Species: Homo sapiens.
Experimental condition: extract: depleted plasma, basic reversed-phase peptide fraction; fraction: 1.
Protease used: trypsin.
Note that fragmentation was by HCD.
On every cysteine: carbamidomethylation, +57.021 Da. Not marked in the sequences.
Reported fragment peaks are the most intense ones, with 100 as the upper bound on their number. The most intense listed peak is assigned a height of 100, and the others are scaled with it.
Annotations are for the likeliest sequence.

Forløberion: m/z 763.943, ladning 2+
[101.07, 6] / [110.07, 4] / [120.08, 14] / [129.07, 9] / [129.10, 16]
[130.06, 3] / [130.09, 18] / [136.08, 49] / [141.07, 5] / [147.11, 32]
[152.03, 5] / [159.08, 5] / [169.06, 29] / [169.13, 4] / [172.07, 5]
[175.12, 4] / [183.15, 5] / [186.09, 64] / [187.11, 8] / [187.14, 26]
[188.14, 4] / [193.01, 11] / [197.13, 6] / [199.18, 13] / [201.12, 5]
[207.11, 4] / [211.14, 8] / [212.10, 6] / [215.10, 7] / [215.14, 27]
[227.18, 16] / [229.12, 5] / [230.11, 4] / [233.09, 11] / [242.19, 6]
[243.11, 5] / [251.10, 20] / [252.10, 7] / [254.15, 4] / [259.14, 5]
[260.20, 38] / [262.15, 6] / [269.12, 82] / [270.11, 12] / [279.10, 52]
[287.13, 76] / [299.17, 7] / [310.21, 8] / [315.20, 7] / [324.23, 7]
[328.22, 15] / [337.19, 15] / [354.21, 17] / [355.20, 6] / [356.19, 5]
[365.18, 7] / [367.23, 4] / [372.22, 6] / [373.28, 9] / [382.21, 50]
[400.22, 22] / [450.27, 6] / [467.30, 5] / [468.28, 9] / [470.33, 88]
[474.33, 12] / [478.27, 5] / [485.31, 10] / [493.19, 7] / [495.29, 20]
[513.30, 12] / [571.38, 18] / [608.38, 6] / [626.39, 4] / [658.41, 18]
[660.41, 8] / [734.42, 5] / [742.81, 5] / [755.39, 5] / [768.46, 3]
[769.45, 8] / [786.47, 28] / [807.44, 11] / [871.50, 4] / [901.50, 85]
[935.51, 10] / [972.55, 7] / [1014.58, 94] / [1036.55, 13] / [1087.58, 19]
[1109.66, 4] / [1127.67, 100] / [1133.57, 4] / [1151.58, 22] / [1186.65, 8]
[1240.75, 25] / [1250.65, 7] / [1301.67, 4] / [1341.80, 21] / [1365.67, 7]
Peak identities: 147.11 (y1); 260.20 (y2); 373.28 (y3); 470.33 (y4); 571.38 (y5); 658.41 (y6); 786.47 (y7); 901.50 (y8); 1014.58 (y9); 1127.67 (y10); 1240.75 (y11); 1341.80 (y12); 186.09 (b2); 287.13 (b3); 400.22 (b4); 513.30 (b5); 626.39 (b6); 129.10 (y1-H2O); 130.09 (y1-NH3); 242.19 (y2-H2O); 768.46 (y7-H2O); 769.45 (y7-NH3); 1109.66 (y10-H2O); 169.06 (b2-NH3); 269.12 (b3-H2O); 270.11 (b3-NH3); 382.21 (b4-H2O); 495.29 (b5-H2O); 608.38 (b6-H2O); 259.14 (a3); 372.22 (a4); 485.31 (a5); 183.15 (int PI-CO); 187.14 (int TI-CO); 197.13 (int TI-H2O); 199.18 (int IL-CO); 201.12 (int LD-CO); 211.14 (int PI); 212.10 (int QT-H2O); 215.14 (int TI); 227.18 (int IL); 229.12 (int LD); 230.11 (int QT); 310.21 (int TIL-H2O); 324.23 (int PIL); 328.22 (int TIL); 101.07 (Imm-Q)
Candidate peptides: {"GQTILLDQSTPILK": 0.99}
Intensity explained: 70%
Bonds covered: 12 of 13
Protein match: Fibrocystin-L (PKHD1L1, Q86WI1)
Location: 2203-2216
Species: Homo sapiens
Likely also present: YDVDTQM[Oxidation]WTILK (2+, m/z 764.87): 279.10 (b2); 474.33 (y4); 493.19 (b4); 660.41 (y5); 807.44 (y6); 935.51 (y7); 1036.55 (y8); 1151.58 (y9); 1250.65 (y10); 1365.67 (y11)